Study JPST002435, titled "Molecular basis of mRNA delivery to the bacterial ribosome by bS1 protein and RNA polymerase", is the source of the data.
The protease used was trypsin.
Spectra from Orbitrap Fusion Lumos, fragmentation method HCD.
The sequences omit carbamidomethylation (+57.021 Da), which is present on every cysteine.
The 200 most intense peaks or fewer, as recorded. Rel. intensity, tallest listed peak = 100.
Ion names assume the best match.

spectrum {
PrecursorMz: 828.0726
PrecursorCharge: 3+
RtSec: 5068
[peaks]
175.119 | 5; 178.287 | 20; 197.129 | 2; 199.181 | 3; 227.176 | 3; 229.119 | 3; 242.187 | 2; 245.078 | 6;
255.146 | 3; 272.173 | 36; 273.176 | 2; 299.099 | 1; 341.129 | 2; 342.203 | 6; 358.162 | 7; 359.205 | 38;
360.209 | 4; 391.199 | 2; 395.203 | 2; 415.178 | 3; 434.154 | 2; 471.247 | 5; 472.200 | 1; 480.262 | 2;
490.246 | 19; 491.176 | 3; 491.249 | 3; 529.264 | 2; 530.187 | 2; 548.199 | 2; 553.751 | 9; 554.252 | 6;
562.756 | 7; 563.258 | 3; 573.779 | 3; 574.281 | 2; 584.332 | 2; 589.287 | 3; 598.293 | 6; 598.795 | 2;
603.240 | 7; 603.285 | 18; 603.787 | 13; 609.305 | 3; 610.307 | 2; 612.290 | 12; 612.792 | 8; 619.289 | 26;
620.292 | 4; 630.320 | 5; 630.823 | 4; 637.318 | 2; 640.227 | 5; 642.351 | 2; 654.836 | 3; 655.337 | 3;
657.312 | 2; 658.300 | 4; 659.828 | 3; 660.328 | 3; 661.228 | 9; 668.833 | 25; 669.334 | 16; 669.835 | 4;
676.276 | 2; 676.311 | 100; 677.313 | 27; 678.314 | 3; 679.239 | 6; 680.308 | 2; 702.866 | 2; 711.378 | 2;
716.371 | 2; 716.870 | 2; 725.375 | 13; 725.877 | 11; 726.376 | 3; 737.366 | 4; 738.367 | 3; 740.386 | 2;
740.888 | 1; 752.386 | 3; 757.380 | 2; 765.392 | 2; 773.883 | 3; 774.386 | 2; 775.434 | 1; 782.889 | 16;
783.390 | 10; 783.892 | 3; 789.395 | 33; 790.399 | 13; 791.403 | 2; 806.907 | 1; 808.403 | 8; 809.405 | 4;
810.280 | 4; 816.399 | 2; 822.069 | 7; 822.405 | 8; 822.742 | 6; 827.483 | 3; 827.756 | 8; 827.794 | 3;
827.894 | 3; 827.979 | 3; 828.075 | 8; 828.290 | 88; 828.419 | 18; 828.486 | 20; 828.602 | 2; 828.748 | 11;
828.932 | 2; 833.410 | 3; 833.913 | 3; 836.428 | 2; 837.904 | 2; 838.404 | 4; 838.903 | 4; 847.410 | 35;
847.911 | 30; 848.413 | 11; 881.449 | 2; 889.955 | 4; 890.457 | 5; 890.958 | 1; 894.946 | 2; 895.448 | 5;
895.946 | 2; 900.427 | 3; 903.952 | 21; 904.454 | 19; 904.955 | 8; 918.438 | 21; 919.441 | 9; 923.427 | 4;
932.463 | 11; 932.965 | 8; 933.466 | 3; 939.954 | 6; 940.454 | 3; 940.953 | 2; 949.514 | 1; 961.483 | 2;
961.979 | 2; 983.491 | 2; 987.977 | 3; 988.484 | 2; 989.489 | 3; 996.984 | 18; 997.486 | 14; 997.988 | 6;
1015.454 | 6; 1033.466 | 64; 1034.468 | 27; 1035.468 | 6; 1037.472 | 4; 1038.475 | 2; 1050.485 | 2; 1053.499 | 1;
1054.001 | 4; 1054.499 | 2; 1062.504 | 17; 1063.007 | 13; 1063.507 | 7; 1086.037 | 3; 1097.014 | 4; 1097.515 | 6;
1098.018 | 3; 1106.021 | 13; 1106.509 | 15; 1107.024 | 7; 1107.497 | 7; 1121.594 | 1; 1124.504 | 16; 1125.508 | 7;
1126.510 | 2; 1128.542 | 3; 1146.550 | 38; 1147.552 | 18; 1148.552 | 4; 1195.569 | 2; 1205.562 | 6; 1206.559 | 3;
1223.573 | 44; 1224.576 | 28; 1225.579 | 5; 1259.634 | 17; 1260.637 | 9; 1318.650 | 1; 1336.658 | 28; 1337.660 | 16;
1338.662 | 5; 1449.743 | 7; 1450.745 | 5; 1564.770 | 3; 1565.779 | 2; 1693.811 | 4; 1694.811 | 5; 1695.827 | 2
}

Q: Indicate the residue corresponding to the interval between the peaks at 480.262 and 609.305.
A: gap=129.043; residue=glutamate (E); residue mass=129.043

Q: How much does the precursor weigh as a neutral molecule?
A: Neutral mass: 2481.196 Da; formula: (m/z − 1.00728) × 3.

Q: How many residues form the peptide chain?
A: The peptide is 23 residues long.

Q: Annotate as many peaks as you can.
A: y1 (175.119), int LL-CO (199.181), int LL (227.176), int LD (229.119), int DE (245.078), y2-NH3 (255.146), y2 (272.173), y2 iso1 (273.176), int LLD (342.203), int LDE (358.162), y3 (359.205), y3 iso1 (360.209), y7++ (395.203), int LLDE (471.247), b4 (480.262), y4 (490.246), y4 iso1 (491.249), b11-H2O++ (553.751), b11-H2O++ iso1 (554.252), b11++ (562.756), b11++ iso1 (563.258), y10++ (573.779), y10++ iso1 (574.281), b12-H2O++ (603.285), b12-H2O++ iso1 (603.787), b5 (609.305), b5 iso1 (610.307), b12++ (612.290), b12++ iso1 (612.792), y5 (619.289), y5 iso1 (620.292), y11++ (630.320), y11++ iso1 (630.823), y6-H2O (658.300), b13-H2O++ (659.828), b13-H2O++ iso1 (660.328), b13++ (668.833), b13++ iso1 (669.334), b13++ iso2 (669.835), y6 (676.311), y6 iso1 (677.313), y6 iso2 (678.314), b14-H2O++ (716.371), b14-H2O++ iso1 (716.870), b14++ (725.375), b14++ iso1 (725.877), b14++ iso2 (726.376), b6 (737.366), b6 iso1 (738.367), b15-H2O++ (773.883), b15-H2O++ iso1 (774.386), b15++ (782.889), b15++ iso1 (783.390), b15++ iso2 (783.892), y7 (789.395), y7 iso1 (790.399), y7 iso2 (791.403), b7 (808.403), b7 iso1 (809.405), parent-H2O+++ (822.069), parent-H2O+++ iso1 (822.405), parent-H2O+++ iso2 (822.742), parent+++ (828.075), y16++ (837.904), b16-H2O++ (838.404), b16-H2O++ iso1 (838.903), b16++ (847.410), b16++ iso1 (847.911), b16++ iso2 (848.413), b17-H2O++ (894.946), y8-H2O (900.427), b17++ (903.952), b17++ iso1 (904.454), b17++ iso2 (904.955), y8 (918.438), y8 iso1 (919.441), b8 (923.427), b18++ (932.463), b18++ iso1 (932.965), b18++ iso2 (933.466), b19-H2O++ (987.977), b19-H2O++ iso1 (988.484), b19++ (996.984), b19++ iso1 (997.486), b19++ iso2 (997.988), y9-H2O (1015.454), y9 (1033.466), y9 iso1 (1034.468), y9 iso2 (1035.468), b10 (1037.472), b10 iso1 (1038.475), b20-H2O++ (1053.499), b20-NH3++ (1054.001), b20-NH3++ iso1 (1054.499), b20++ (1062.504), b20++ iso1 (1063.007), b20++ iso2 (1063.507), b21-H2O++ (1097.014), b21-NH3++ (1097.515), b21-NH3++ iso1 (1098.018), b21++ (1106.021), b11 (1124.504), b11 iso1 (1125.508), b11 iso2 (1126.510), y10-H2O (1128.542), y10 (1146.550), y10 iso1 (1147.552), y10 iso2 (1148.552), b12-H2O (1205.562), b12-H2O iso1 (1206.559), b12 (1223.573), b12 iso1 (1224.576), b12 iso2 (1225.579), y11 (1259.634), y11 iso1 (1260.637), b13-H2O (1318.650), b13 (1336.658), b13 iso1 (1337.660), b13 iso2 (1338.662), b14 (1449.743), b14 iso1 (1450.745), b15 (1564.770), b15 iso1 (1565.779), b16 (1693.811), b16 iso1 (1694.811), b16 iso2 (1695.827)

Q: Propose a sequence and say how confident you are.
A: KGFFEQAN[Deamidated]GGSVLLDEIGEMSPR
Probability: 99%
Other contenders: nothing close

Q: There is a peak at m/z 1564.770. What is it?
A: What appears at m/z 1564.770 is b15, namely the first 15 residues (KGFFEQANGGSVLLD), charge 1+.

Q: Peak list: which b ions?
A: b4, b5, b6, b7, b8, b10, b11, b12, b13, b14, b15, b16, b17, b18, b19, b20 and b21.

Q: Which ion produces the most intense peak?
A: m/z 676.311 = y6; the last 6 residues (GEMSPR), charge 1+.